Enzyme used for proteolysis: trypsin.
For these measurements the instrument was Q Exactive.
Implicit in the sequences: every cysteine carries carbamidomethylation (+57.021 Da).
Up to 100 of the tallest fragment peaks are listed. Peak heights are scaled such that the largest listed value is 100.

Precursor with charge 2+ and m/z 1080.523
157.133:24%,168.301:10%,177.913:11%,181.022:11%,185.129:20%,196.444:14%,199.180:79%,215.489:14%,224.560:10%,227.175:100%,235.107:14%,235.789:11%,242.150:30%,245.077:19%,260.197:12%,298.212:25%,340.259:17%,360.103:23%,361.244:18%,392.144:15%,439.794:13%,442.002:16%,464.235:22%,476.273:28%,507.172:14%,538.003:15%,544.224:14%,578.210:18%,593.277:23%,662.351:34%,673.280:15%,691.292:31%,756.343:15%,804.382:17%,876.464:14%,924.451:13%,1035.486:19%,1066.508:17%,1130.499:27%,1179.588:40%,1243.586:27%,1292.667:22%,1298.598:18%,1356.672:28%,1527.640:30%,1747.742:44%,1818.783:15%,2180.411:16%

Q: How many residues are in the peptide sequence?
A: Length: 18 residues.

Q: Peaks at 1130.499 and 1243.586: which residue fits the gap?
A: That is a gap of 113.087, so it matches leucine or isoleucine (L/I) (residue mass 113.084).

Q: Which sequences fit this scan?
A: ALDEDFIILNLM[Oxidation]YETTDK
P(correct): 99%
Other possibilities: none in contention

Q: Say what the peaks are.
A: 157.133 = a2+ | 185.129 = b2+ | 340.259 = int(IIL) | 360.103 = int(DED) | 392.144 = int(EDF) | 464.235 = y4+ | 507.172 = int(DEDF) | 544.224 = b5+ | 593.277 = y5+ | 673.280 = b6-H2O+ | 691.292 = b6+ | 756.343 = y6+ | 804.382 = b7+ | 1066.508 = y9-CH4SO+ | 1130.499 = y9+ | 1179.588 = y10-CH4SO+ | 1243.586 = y10+ | 1292.667 = y11-CH4SO+ | 1356.672 = y11+

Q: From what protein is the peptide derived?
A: Anterior gradient 2 (AGR2, A0A671U4C8), residues 113 to 130.

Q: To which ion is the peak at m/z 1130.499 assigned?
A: m/z 1130.499 represents y9+, namely the last 9 residues (NLMYETTDK), charge 1+.